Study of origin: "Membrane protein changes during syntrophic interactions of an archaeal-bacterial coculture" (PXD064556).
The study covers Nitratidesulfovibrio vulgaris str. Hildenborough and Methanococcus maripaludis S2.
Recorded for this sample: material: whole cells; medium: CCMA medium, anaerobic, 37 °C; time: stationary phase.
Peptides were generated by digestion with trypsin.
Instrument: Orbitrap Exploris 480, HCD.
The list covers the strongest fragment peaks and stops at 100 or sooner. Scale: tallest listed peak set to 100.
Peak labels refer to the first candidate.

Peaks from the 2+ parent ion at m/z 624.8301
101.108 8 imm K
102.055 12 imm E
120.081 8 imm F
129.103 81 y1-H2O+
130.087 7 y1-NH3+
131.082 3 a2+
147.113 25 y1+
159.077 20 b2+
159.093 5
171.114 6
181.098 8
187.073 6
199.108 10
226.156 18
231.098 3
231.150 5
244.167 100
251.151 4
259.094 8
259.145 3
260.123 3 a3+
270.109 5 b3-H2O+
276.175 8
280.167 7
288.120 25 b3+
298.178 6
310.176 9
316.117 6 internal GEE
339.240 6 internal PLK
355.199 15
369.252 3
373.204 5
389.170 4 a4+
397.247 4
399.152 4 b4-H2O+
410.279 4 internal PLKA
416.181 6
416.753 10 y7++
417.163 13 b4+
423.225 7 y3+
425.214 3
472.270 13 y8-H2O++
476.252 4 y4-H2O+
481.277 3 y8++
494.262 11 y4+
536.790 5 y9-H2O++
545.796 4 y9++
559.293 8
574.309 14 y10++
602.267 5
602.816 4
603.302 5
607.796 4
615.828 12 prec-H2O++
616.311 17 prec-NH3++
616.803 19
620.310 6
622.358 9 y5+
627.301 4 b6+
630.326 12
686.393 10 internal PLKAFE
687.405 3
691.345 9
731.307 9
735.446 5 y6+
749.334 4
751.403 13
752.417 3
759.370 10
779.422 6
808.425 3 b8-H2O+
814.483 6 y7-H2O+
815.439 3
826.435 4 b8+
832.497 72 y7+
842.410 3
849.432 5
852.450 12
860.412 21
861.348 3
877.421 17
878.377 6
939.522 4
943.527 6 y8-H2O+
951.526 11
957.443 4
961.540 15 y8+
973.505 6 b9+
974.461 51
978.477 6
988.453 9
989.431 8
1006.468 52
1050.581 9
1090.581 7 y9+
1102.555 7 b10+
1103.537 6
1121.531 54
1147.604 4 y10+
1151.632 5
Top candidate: TGEEPLKAFEK
Probability: 99%
Also possible: -
Modified residues: none; Chemical formula: C56H89N13O19; Backbone bonds with an ion: 10 of 10; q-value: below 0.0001; Source protein: Small ribosomal subunit protein uS7 (rpsG, Q72CI4); Precursor neutral mass: 1247.646 Da
Likely interfering peptide: KFNTEAWEPK, charge 2, m/z 625.32; its peaks: y2+ 244.167, b2+ 276.175, y4+ 559.293, b5+ 620.310, y5+ 630.326, b6+ 691.345, y6+ 759.370, b7+ 877.421, y8+ 974.461, b8+ 1006.468, y9+ 1121.531